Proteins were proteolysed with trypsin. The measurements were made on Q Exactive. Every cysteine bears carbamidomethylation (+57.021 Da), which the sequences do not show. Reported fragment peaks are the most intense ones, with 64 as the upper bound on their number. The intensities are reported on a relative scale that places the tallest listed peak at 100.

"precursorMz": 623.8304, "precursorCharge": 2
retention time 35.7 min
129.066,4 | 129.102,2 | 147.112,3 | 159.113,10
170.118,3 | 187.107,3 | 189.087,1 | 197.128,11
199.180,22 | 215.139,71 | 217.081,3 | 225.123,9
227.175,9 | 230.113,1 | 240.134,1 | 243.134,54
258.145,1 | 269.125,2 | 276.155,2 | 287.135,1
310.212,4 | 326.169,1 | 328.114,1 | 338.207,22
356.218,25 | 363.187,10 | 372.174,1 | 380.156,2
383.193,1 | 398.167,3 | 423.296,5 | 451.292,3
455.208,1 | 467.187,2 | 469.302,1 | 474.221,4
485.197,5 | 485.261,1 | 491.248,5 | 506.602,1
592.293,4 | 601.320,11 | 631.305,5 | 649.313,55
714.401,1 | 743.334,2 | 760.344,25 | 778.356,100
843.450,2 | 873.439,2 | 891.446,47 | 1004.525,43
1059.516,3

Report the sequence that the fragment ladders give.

Given a precursor m/z of 623.8304 and a charge of 2+, the neutral mass equals 1245.646 Da.

For the y series, read from the C-terminus and start from water plus a proton (19.018):
y1 147.112: +128.094 = K
y2 276.155: +129.043 = E
y3 363.187: +87.032 = S
y4 491.248: +128.061 = Q
y5 592.293: +101.045 = T
y6 649.313: +57.020 = G
y7 778.356: +129.043 = E
y8 891.446: +113.090 = L/I
y9 1004.525: +113.079 = L/I
Gap between the last y ion and the whole peptide (MH+): 242.13 = a mass that would fit E + L/I, or K + N

Starting from a proton (1.007), the b series reads from the N-terminus:
b2 243.134: +242.127 = a mass that would fit E + L/I, or K + N
b3 356.218: +113.084 = L/I
b4 469.302: +113.084 = L/I

From these steps alone: [gap 242.127]LLEGTQSEK. Leu and Ile weigh the same, so both are written L.

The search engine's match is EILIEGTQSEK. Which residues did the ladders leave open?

EI accounts for the 242.127 gap (calc. 242.127).
The whole peptide comes to 1245.645 Da, against 1245.646 measured.

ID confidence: 0.99
Marked peaks: y7 = 778.356, a2 = 215.139, y6 = 649.313, b2 = 243.134, y8 = 891.446, y9 = 1004.525, y7-H2O = 760.344, b3 = 356.218, b3-H2O = 338.207, internal IL-CO = 199.180, y3 = 363.187, internal IL = 227.175, b2-H2O = 225.123, y4 = 491.248, y6-H2O = 631.305, y5 = 592.293, y4-NH3 = 474.221, b4-H2O = 451.292, y1 = 147.112, internal SE = 217.081, y1-H2O = 129.102, internal GTQ-H2O = 269.125, y2 = 276.155, y2-H2O = 258.145, internal GTQ = 287.135, b4 = 469.302, internal SE-CO = 189.087, internal TQ = 230.113
Another precursor seems to contribute: SVSEEIPVEEK [z=2] - b2 = 187.107, y5 = 601.320, y6 = 714.401, y7 = 843.450, y9 = 1059.516